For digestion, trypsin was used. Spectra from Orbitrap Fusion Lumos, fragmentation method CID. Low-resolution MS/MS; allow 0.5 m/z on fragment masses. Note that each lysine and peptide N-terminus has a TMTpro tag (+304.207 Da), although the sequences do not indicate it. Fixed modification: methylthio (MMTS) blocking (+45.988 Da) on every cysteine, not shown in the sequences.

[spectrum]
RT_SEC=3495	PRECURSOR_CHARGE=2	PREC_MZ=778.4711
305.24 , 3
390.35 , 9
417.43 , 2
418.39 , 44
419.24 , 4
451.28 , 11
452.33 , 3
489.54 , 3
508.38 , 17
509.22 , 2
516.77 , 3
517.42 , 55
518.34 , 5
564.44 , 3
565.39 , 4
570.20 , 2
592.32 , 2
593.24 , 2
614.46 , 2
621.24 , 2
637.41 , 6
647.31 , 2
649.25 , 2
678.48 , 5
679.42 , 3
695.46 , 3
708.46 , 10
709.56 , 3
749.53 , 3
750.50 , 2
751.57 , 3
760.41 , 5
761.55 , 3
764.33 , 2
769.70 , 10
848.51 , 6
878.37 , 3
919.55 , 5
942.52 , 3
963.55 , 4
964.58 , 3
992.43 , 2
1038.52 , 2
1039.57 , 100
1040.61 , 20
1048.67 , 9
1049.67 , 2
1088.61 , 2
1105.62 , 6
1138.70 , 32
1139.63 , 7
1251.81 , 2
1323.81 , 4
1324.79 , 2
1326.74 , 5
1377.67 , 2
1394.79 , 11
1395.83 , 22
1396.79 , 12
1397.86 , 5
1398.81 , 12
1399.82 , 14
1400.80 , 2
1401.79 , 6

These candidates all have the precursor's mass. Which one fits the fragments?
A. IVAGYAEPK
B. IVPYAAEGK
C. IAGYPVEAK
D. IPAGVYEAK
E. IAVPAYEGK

It is B, IVPYAAEGK. Matched b and y ions: 7 for A, 16 for B, 8 for C, 5 for D and 10 for E.

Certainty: high
Annotated peaks: 390.35: a1; 418.39: b1; 419.24: b1 M+1; 451.28: y1; 452.33: y1 M+1; 489.54: a2; 508.38: y2; 509.22: y2 M+1; 517.42: b2; 518.34: b2 M+1; 614.46: b3; 637.41: y3; 708.46: y4; 709.56: y4 M+1; 749.53: a4; 769.70: prec-H2O++; 848.51: b5; 919.55: b6; 942.52: y6; 1039.57: y7; 1040.61: y7 M+1; 1048.67: b7; 1049.67: b7 M+1; 1105.62: b8; 1138.70: y8; 1139.63: y8 M+1